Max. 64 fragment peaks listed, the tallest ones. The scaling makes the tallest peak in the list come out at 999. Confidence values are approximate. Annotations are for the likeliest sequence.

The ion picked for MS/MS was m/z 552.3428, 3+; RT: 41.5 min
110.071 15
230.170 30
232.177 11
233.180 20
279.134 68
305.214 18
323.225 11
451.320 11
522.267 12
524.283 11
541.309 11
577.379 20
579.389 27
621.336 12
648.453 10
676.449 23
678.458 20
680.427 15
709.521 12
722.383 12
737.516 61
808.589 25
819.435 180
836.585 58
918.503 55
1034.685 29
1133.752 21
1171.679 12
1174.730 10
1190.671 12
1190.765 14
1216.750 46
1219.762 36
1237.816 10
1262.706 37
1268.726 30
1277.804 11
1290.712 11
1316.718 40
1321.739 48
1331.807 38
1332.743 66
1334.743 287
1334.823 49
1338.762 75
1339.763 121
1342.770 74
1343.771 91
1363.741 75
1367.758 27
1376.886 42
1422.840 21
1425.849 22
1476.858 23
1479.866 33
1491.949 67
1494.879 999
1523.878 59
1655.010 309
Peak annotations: y2 (279.134), tag ion (305.214), y4 (522.267), y5 (621.336), b7-NH3^2 (680.427), a1 (709.521), y6 (722.383), b1 (737.516), a2 (808.589), y7 (819.435), b2 (836.585), y8 (918.503), b4 (1034.685), b5 (1133.752), b7 (1376.886), p (1655.010)
First choice: (+304.21)-K(+304.21)VPTVSRPY (0.99)
Modifications: a TMTpro tag on the N-terminus and a TMTpro tag on K1 | Chemical formula: C64[13C]14H129N15[15N]4O19 | Intensity explained: 26% | Bond coverage: 6 of 8 | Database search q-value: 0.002 | Protein match: Vesicle-trafficking protein SEC22b (Sec22b, Q4KM74) | Neutral mass: 1654.007 Da

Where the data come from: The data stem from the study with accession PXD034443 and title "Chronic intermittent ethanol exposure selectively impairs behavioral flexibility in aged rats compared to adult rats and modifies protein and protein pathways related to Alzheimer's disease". Derived from Rattus norvegicus. The sample: material: hippocampus; time: aged (70 weeks old at start); tmt mix: ethanol gavage and water gavage rats; fraction: 18. Digestion enzyme: trypsin. For these measurements the instrument was Q Exactive HF.